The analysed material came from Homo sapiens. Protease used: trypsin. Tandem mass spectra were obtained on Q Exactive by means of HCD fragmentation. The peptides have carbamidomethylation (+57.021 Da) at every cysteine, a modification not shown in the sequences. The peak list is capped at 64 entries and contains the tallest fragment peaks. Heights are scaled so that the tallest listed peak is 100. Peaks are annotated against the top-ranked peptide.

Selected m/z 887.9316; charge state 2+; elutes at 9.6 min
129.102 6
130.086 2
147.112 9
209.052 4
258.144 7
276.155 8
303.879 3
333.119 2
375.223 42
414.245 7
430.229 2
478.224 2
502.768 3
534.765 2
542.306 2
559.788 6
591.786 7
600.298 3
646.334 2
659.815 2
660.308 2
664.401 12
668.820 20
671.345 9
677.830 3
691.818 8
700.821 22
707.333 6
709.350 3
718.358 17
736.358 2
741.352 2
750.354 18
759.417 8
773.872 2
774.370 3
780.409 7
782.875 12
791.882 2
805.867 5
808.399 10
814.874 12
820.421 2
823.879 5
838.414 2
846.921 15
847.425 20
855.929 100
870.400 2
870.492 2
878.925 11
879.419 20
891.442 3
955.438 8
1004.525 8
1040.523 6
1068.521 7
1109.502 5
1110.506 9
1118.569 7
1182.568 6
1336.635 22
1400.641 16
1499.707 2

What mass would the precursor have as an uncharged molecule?
With 1.00728 as the proton mass, (m/z − 1.00728) × 2 = 1773.849 Da.

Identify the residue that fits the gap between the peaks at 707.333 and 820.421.
The spacing of 113.088 matches leucine or isoleucine (L/I), whose residue mass is 113.084.

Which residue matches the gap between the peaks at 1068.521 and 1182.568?
The separation is 114.047, consistent with asparagine (N) at residue mass 114.043.

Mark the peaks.
147.112 [y_1+]; 276.155 [y_2+]; 375.223 [y_3+]; 707.333 [y_5+]; 820.421 [y_6+]; 414.245 [b_3+]; 542.306 [b_4+]; 671.345 [b_5+]; 808.399 [b_6+]; 955.438 [b_7+]; 478.224 [b_7++]; 1068.521 [b_8+]; 534.765 [b_8++]; 1182.568 [b_9+]; 591.786 [b_9++]; 1400.641 [b_10+]; 700.821 [b_10++]; 1499.707 [b_11+]; 750.354 [b_11++]; 814.874 [b_12++]; 129.102 [y_1-H2O+]; 130.086 [y_1-NH3+]; 258.144 [y_2-H2O+]; 891.442 [b_7-CH4SO+]; 1004.525 [b_8-CH4SO+]; 1118.569 [b_9-CH4SO+]; 1336.635 [b_10-CH4SO+]; 691.818 [b_10-H2O++]; 741.352 [b_11-H2O++]; 805.867 [b_12-H2O++]; 780.409 [a_6+]; 1040.523 [a_8+]; 855.929 [parent-CH4SO++]; 878.925 [parent-H2O++]; 879.419 [parent-NH3++]; 333.119 [int NW[+31.9898]]

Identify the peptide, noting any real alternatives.
RKEQEHM[+15.9949]INW[+31.9898]VEK
Posterior probability: 0.90
Other contenders: nothing close